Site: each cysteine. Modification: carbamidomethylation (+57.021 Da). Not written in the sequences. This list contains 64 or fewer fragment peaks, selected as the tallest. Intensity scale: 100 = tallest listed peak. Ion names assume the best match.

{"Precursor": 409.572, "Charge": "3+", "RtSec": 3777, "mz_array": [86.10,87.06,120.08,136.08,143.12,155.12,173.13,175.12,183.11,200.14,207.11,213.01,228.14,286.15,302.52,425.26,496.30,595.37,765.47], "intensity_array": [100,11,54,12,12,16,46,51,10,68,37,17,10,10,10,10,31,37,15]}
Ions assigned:
175.12 y(1)
425.26 y(3)
496.30 y(4)
595.37 y(5)
765.47 y(7)
228.14 b(2)
87.06 a(1)
200.14 a(2)
86.10 immonium L/I
120.08 immonium F
Ranked matches:
  NLSFGIVALHR (secure)
Molecular formula: C56H91N17O14 | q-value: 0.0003 | Precursor neutral mass: 1225.694 Da

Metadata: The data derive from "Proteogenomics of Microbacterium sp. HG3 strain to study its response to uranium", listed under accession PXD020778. The sample under study is from Microbacterium sp. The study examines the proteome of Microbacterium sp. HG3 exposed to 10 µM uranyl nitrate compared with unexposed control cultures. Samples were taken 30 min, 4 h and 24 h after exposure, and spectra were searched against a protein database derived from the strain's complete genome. The sample: strain: HG3. The digesting enzyme was trypsin. Measured on Q Exactive HF.